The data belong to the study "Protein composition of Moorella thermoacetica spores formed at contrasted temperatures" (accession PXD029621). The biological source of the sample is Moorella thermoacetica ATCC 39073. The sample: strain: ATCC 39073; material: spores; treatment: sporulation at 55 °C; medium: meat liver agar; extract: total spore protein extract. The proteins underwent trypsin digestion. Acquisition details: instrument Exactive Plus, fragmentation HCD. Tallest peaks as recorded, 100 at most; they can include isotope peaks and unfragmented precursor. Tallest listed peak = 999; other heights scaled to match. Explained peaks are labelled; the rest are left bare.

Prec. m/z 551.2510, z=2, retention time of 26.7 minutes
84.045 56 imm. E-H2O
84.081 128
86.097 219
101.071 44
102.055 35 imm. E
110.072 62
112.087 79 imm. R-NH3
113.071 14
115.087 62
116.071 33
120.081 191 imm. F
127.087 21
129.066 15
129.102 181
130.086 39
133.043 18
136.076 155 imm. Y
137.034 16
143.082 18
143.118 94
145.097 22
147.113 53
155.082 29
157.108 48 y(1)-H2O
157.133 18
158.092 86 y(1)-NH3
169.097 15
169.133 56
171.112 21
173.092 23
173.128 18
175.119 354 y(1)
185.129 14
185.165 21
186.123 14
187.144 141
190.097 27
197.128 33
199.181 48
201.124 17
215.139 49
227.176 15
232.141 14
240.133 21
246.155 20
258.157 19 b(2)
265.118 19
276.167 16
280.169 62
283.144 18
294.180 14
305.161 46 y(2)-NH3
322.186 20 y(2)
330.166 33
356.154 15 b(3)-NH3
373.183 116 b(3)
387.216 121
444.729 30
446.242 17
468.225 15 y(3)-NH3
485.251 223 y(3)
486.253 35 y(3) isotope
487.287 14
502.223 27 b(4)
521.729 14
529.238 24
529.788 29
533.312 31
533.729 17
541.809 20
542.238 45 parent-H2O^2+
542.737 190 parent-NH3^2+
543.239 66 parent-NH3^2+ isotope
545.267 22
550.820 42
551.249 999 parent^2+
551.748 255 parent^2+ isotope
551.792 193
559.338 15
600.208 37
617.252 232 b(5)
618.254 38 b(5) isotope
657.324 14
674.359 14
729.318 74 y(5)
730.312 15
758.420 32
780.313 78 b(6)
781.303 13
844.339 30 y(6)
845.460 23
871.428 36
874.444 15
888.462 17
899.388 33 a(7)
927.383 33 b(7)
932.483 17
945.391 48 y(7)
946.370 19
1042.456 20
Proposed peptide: RTDEDYFR
Chance of being right: 0.99
Not ruled out: none close
Elemental formula: C47H68N14O17; Theoretical neutral mass: 1100.4887 Da; Mass error: -1.1 ppm; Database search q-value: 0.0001; Neutral mass: 1100.487 Da